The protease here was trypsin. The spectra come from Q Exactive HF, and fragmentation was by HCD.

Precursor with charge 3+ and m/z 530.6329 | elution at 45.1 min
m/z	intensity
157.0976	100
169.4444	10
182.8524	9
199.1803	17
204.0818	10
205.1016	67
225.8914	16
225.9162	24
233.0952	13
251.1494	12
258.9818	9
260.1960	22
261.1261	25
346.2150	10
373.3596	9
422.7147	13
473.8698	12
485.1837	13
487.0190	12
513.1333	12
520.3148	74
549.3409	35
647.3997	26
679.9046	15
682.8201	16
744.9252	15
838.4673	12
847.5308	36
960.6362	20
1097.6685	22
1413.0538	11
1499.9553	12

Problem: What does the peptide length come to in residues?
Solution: The peptide is 13 residues long.

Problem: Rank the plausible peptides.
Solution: TMLM[Oxidation]HLTLLPYIK (prob. 0.98)

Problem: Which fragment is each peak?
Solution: 520.31 = y4 | 205.10 = a2 | 847.53 = y7 | 549.34 = y9++ | 261.13 = int LM[Oxidation] | 1097.67 = y9 | 260.20 = y2 | 744.93 = y12++ | 233.10 = b2 | 422.71 = b7++ | 251.15 = int HL

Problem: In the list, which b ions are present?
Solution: b2 and b7.

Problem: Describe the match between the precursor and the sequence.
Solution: The mass error is +3.0 ppm, as the calculated m/z is 530.6313.

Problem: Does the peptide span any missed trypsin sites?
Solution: The peptide contains none.